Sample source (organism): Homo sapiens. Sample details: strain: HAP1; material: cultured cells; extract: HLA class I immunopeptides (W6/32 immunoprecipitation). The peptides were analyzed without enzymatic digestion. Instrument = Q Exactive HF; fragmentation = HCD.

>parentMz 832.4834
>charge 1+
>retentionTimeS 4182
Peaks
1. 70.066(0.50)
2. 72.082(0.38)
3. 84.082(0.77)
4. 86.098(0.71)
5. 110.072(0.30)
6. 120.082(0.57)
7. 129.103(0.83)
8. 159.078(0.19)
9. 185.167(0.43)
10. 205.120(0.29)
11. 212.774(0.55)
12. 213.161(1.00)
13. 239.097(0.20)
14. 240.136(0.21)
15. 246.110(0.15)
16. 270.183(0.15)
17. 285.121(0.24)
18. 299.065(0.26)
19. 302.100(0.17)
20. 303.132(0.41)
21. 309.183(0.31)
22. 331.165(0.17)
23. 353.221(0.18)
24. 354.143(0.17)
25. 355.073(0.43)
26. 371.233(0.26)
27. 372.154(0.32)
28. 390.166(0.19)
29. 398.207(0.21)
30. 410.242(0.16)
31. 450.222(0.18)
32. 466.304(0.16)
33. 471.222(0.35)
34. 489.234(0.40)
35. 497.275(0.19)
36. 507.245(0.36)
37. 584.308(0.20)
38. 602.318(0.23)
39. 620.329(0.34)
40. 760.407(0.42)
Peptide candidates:
1. VLIGTGSSV (65%)
2. VLIGHFF (35%)
Observed mass: 831.476 Da
Annotation, assuming the first: 72.082 -> V immonium, 86.098 -> L/I immonium, 185.167 -> a2, 205.120 -> y2, 213.161 -> b2, 246.110 -> internal TGS, 303.132 -> internal GTGS, 331.165 -> y4-H2O, 450.222 -> y5, 466.304 -> b5-H2O, 489.234 -> y6-H2O, 507.245 -> y6, 602.318 -> y7-H2O, 620.329 -> y7